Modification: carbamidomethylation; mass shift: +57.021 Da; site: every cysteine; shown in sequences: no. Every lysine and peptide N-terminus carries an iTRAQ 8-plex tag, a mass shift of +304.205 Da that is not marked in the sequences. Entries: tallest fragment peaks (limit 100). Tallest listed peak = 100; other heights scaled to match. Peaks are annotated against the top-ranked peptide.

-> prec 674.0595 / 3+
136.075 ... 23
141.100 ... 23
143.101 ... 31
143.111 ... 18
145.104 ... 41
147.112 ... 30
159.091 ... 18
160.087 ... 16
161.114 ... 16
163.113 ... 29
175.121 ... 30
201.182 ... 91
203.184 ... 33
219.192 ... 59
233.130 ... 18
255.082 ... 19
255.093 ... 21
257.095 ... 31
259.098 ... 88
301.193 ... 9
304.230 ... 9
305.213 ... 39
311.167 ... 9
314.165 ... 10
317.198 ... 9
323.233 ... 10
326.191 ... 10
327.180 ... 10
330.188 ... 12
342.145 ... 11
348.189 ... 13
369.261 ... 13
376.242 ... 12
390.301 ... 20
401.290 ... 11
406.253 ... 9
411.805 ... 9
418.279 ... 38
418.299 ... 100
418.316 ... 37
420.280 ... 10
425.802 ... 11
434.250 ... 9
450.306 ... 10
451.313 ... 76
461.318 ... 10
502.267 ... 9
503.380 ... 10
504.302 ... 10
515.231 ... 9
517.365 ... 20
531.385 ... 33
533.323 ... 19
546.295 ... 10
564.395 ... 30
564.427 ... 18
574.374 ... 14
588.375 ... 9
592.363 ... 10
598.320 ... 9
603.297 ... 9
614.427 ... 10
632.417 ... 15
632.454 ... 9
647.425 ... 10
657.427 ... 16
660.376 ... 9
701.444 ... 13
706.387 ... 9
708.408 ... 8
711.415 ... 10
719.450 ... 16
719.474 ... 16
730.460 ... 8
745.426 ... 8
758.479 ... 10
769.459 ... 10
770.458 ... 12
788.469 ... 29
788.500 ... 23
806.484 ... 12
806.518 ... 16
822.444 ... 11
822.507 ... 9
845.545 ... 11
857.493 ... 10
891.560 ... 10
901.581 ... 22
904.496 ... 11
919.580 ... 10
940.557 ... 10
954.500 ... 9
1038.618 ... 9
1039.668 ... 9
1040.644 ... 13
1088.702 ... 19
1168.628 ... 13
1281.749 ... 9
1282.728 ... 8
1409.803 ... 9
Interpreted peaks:
* 451.31 = y1+
* 564.40 = y2+
* 954.50 = y5+
* 418.30 = b1+
* 531.39 = b2+
* 632.42 = b3+
* 719.45 = b4+
* 806.48 = b5+
* 919.58 = b6+
* 822.44 = y4-NH3+
* 614.43 = b3-H2O+
* 701.44 = b4-H2O+
* 788.47 = b5-H2O+
* 901.58 = b6-H2O+
* 390.30 = a1+
* 503.38 = a2+
* 348.19 = internal SIF
Possible identities:
  IITSSIFDQM[+15.9949]LK 99%
Mods: oxidation on M10; Elemental formula: C77[13C]14H154N20[15N]2O26S; Monoisotopic mass: 2019.1536 Da; Bond coverage: 9 of 11; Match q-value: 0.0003; Protein: chitinase (Ahy_A01g003889, A0A445EU47); Organism: Arachis hypogaea; Measured neutral mass: 2019.157 Da; Residues the ladder does not order: D8-M10

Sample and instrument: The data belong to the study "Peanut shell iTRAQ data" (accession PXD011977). Sampled organism(s): Arachis hypogaea. Conditions of this sample: run type: fraction series; material: shell; extract: high-pH reversed-phase peptide fraction; itraq channels: mixed treatment conditions. Enzyme: trypsin. MS used: TripleTOF 5600.